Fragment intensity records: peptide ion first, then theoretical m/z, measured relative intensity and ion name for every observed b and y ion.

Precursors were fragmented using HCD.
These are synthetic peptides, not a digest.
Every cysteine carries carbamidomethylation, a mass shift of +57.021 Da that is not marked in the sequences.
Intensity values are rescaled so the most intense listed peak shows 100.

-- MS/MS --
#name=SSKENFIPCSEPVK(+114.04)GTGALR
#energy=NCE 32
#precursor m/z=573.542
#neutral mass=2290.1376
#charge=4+
peak_mz,norm. int.,annotation
175.071,2.0,b(2)
175.119,7.0,y(1)
288.203,2.0,y(2)
303.166,2.0,b(3)
338.201,1.0,y(9)+++
347.164,4.0,b(6)++
359.240,2.0,y(3)
408.738,5.0,y(7)++
416.262,9.0,y(4)
432.209,4.0,b(4)
495.921,4.0,y(13)+++
506.799,20.0,y(9)++
517.309,7.0,y(5)
546.252,11.0,b(5)
574.331,44.0,y(6)
693.320,79.0,b(6)
694.851,10.0,y(12)++
735.376,3.0,y(19)+++
743.378,100.0,y(13)++
806.404,10.0,b(7)
816.469,16.0,y(7)
915.537,3.0,y(8)
1012.590,48.0,y(9)
1141.632,5.0,y(10)
1228.664,20.0,y(11)
1388.695,4.0,y(12)

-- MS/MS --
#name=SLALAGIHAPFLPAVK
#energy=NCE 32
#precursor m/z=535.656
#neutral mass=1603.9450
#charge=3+
peak_mz,norm. int.,annotation
147.113,15.0,y(1)
201.123,73.0,b(2)
246.181,12.0,y(2)
272.160,32.0,b(3)
317.218,2.0,y(3)
385.245,2.0,b(4)
386.242,3.0,y(7)++
414.271,48.0,y(4)
490.290,29.0,y(9)++
527.355,5.0,y(5)
546.832,3.0,y(10)++
575.343,16.0,y(11)++
610.861,42.0,y(12)++
626.387,1.0,b(7)
667.403,35.0,y(13)++
674.424,2.0,y(6)
702.922,100.0,y(14)++
759.464,1.0,y(15)++
771.476,56.0,y(7)
834.483,1.0,b(9)
842.513,28.0,y(8)
979.572,23.0,y(9)
1149.678,2.0,y(11)
1220.715,2.0,y(12)

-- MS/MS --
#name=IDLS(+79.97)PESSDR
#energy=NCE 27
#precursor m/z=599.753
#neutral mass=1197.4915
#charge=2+
peak_mz,norm. int.,annotation
175.119,21.0,y(1)
229.118,48.0,b(2)
342.202,6.0,b(3)
345.656,15.0,y(6)++
377.178,7.0,y(3)
464.210,19.0,y(4)
485.698,18.0,y(8)++
543.211,12.0,y(9)++
593.253,13.0,y(5)
690.305,100.0,y(6)
857.304,25.0,y(7)
970.388,15.0,y(8)
1085.415,21.0,y(9)